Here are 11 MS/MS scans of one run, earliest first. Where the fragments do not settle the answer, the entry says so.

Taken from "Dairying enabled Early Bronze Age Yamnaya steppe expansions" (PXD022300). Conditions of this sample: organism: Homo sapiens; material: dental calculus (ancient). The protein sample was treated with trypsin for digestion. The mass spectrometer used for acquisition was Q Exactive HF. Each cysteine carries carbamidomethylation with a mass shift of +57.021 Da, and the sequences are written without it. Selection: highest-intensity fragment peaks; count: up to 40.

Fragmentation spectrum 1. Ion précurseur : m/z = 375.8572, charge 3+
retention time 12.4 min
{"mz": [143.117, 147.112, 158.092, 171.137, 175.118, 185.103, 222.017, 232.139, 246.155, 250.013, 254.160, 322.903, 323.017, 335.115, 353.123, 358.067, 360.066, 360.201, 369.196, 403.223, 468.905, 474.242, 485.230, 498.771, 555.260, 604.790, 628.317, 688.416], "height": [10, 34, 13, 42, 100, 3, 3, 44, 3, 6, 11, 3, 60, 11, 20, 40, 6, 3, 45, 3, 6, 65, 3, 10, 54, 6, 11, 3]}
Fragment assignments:
mz,ion
158.092,y1-NH3+
175.118,y1+
185.103,y3++
232.139,y2+
254.160,b2+
369.196,y3+
474.242,b4+
485.230,y9++
555.260,y5+
628.317,b6+
First choice: RPYGPGEHGR (confidence 0.98)
Elemental formula: C48H72N18O14; Mass error: +2.0 ppm; Precursor neutral mass: 1124.550 Da

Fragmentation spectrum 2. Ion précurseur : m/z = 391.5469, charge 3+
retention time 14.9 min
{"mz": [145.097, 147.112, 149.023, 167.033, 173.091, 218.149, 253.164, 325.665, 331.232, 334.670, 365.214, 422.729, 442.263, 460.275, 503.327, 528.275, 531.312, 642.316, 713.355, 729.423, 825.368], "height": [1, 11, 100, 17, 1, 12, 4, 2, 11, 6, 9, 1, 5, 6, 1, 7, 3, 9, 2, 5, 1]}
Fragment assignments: no assignments
First choice: no peptide assigned
Precursor neutral mass: 1171.619 Da

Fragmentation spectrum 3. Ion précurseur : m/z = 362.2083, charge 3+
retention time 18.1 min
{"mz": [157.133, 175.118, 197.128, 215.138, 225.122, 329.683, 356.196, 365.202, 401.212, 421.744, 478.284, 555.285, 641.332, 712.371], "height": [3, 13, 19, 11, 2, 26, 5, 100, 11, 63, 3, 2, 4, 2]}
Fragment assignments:
mz,ion
175.118,y1+
215.138,a2+
225.122,b2-H2O+
329.683,y5++
356.196,y6-H2O++
365.202,y6++
401.212,y3+
421.744,y7++
478.284,y8++
641.332,y5-NH3+
712.371,y6-NH3+
First choice: ELLATRPER (confidence 0.98)
Elemental formula: C46H81N15O15; Mass error: -0.5 ppm; Precursor neutral mass: 1083.603 Da

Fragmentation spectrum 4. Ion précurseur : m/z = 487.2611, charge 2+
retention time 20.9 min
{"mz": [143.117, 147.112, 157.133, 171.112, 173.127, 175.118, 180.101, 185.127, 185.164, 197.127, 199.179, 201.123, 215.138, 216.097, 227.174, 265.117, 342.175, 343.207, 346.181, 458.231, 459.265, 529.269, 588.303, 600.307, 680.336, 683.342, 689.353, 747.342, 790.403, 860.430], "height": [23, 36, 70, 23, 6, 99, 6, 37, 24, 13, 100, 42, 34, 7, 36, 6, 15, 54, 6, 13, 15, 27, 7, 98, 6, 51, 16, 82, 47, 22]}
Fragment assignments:
mz,ion
175.118,y1+
199.179,a2+
227.174,b2+
343.207,y3+
458.231,y4+
529.269,y5+
600.307,y6+
683.342,y7-CH4SO+
747.342,y7+
860.430,y8+
First choice: LLM[Oxidation]AADAPR (confidence 0.99)
Elemental formula: C41H72N12O13S; Mass error: +1.4 ppm; Precursor neutral mass: 972.508 Da

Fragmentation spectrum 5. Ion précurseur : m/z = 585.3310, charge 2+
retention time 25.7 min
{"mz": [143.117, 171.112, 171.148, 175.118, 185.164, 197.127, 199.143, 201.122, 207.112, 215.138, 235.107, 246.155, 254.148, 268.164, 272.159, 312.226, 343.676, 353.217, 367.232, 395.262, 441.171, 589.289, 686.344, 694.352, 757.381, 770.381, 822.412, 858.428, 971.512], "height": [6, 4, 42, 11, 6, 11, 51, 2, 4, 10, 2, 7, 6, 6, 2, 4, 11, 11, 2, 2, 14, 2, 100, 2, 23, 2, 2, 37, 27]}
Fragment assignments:
mz,ion
171.148,a2+
197.127,int(IT-H2O)
199.143,b2+
215.138,int(IT)
312.226,b3+
343.676,y7++
395.262,b4-H2O+
441.171,int(PGGND)
589.289,y6+
686.344,y7+
757.381,y8+
858.428,y9+
971.512,y10+
First choice: VVITAPGGNDVK (confidence 0.90)
Elemental formula: C51H88N14O17; Mass error: +1.9 ppm; Precursor neutral mass: 1168.647 Da

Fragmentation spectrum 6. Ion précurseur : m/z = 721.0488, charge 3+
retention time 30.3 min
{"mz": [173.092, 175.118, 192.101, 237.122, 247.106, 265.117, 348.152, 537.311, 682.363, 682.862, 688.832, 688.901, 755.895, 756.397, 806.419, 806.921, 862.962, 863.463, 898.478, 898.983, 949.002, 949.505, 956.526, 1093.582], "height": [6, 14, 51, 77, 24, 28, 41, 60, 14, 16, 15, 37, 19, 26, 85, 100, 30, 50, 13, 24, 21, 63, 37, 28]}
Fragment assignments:
mz,ion
173.092,int(TA)
237.122,a2+
247.106,b2-H2O+
265.117,b2+
348.152,b3-H2O+
537.311,y5+
682.363,y13++
682.862,y13++ M+1
755.895,y14++
756.397,y14++ M+1
806.419,y15++
806.921,y15++ M+1
862.962,y16++
863.463,y16++ M+1
898.478,y17++
898.983,y17++ M+1
949.002,y18++
956.526,y9+
1093.582,y10+
First choice: YTTALTFGNVHGAYKPGHVK (confidence 0.90)
Elemental formula: C100H149N27O27; Mass error: +6.0 ppm; Precursor neutral mass: 2160.125 Da

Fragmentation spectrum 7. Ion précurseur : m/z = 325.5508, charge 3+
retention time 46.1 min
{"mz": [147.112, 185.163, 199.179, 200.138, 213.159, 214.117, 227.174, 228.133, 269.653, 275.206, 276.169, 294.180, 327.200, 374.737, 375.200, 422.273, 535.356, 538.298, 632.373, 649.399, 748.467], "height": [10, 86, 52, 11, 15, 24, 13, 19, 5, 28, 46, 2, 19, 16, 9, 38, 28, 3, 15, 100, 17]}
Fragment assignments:
mz,ion
147.112,y1+
185.163,int(LV-CO)
199.179,a2+
200.138,int(NI-CO)
213.159,int(LV)
214.117,int(VN)
227.174,b2+
228.133,int(NI)
275.206,y2+
276.169,int(FK)
327.200,int(LVN)
374.737,y6++
375.200,int(NIF)
422.273,y3+
535.356,y4+
632.373,y5-NH3+
649.399,y5+
748.467,y6+
First choice: LLVNIFKK (confidence 0.98)
Elemental formula: C48H83N11O10; Mass error: -1.9 ppm; Precursor neutral mass: 973.631 Da

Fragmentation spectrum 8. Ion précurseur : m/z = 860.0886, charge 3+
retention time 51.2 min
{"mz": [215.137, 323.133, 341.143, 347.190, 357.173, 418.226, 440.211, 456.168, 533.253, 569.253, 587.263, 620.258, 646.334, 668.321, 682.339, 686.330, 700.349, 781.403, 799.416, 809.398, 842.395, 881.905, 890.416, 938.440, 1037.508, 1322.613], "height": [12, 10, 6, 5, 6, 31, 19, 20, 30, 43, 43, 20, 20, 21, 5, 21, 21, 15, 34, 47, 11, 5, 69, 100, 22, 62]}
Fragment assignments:
mz,ion
215.137,b2+
347.190,y3+
357.173,int(DGAL)
418.226,y4+
533.253,y5+
569.253,b6-H2O+
587.263,b6+
646.334,y6+
682.339,b7-H2O+
700.349,b7+
781.403,b8-H2O+
799.416,b8+
809.398,y7+
881.905,y17-NH3++
890.416,y17++
938.440,y8+
1037.508,y9+
1322.613,y12+
First choice: ITEDGALVPSSSVGNNVEYLDAAEK (confidence 0.99)
Elemental formula: C110H176N28O43; Mass error: -0.2 ppm; Precursor neutral mass: 2577.244 Da

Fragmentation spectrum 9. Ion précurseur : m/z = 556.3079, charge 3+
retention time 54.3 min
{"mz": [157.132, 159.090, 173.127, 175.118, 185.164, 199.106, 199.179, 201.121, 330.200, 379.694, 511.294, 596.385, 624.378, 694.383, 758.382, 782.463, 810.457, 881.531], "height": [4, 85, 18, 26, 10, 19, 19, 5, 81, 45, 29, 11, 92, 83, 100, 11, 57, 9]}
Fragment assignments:
mz,ion
159.090,W immonium
175.118,y1+
379.694,y6++
511.294,b5+
596.385,a6+
624.378,b6+
694.383,y6-CH4SO+
758.382,y6+
782.463,a7+
810.457,b7+
First choice: RSAPVIWVPEM[Oxidation]LPR (confidence 0.90)
Elemental formula: C76H123N21O19S; Mass error: -0.4 ppm; Precursor neutral mass: 1665.902 Da

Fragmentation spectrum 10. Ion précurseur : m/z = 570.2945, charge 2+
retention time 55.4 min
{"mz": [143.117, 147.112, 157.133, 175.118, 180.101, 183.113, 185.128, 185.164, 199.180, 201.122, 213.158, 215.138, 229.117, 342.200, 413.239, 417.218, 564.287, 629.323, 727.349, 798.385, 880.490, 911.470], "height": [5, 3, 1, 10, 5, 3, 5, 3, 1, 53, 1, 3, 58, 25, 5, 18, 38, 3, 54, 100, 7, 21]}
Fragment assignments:
mz,ion
157.133,int(IA-CO)
175.118,y1+
185.128,int(IA)
201.122,a2+
229.117,b2+
342.200,b3+
413.239,b4+
417.218,y4+
564.287,y5+
727.349,y6+
798.385,y7+
911.470,y8+
First choice: DLIAYFGQGR (confidence 0.98)
Elemental formula: C52H78N14O15; Mass error: -2.3 ppm; Precursor neutral mass: 1138.574 Da

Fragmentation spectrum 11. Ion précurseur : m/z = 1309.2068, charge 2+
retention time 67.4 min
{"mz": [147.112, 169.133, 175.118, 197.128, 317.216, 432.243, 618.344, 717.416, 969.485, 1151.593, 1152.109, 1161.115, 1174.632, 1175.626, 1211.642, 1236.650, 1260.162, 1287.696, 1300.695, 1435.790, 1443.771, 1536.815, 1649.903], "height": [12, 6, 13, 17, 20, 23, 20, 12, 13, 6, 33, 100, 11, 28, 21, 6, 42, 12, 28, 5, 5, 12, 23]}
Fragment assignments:
mz,ion
147.112,y1+
169.133,a2+
197.128,b2+
317.216,y3+
432.243,y4+
618.344,y6+
717.416,y7+
969.485,b10+
1151.593,y22-H2O++
1152.109,y22-NH3++
1174.632,y11+
1287.696,y12+
1300.695,p-NH3++
1443.771,b14+
First choice: VPTPTGSLTDLTFIAEKEVSVDAVK (confidence 0.90)
Elemental formula: C117H193N27O40; Mass error: +3.5 ppm; Precursor neutral mass: 2616.399 Da